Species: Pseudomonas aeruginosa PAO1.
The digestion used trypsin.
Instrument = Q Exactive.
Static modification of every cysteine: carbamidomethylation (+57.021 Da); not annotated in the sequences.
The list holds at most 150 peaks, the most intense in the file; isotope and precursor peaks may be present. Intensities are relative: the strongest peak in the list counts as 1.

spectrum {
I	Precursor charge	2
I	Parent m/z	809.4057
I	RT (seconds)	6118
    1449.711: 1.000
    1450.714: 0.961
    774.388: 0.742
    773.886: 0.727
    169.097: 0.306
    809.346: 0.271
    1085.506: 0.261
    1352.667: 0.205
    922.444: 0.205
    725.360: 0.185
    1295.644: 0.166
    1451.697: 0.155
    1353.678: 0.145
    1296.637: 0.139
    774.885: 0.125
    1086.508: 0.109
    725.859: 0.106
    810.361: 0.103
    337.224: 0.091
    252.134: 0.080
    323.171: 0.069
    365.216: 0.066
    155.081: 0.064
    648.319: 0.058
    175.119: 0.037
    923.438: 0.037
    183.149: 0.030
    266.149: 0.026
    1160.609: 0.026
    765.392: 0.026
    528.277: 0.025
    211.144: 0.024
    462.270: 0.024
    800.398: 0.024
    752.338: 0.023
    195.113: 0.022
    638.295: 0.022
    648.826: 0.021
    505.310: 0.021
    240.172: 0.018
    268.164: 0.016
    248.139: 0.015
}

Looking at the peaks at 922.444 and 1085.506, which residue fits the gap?
The spacing comes out at 163.062. That corresponds to tyrosine (Y), residue mass 163.063.

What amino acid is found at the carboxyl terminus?
Arginine (R)

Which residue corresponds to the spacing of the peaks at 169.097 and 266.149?
The spacing comes out at 97.052. That corresponds to proline (P), residue mass 97.053.

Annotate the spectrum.
155.081 int(PG)
169.097 b2
175.119 y1
183.149 int(PI-CO)
195.113 int(PP)
211.144 int(PI)
248.139 b3-H2O
252.134 int(PPG)
266.149 b3
268.164 int(GPI)
323.171 b4
365.216 int(PGPI)
462.270 int(PPGPI)
528.277 int(PGPIY)
638.295 y6
648.319 y12++
648.826 y12++ iso1
725.360 y14++
725.859 y14++ iso1
752.338 y7
773.886 y15++
774.388 y15++ iso1
774.885 y15++ iso2
800.398 precursor-H2O++
922.444 y9
1085.506 y10
1086.508 y10 iso1
1295.644 y12
1296.637 y12 iso1
1352.667 y13
1353.678 y13 iso1
1449.711 y14
1450.714 y14 iso1

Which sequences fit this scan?
APPGPIYLGNSGTSMR
Posterior probability: 99%

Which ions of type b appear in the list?
b2, b3 and b4.

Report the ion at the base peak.
The identity of the m/z 1449.711 peak is y14: the last 14 residues (PGPIYLGNSGTSMR), charge 1+.

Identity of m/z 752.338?
That's y7 at m/z 752.338, in other words the last 7 residues (NSGTSMR), charge 1+.

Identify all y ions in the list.
y1, y6, y7, y9, y10, y12, y13, y14 and y15.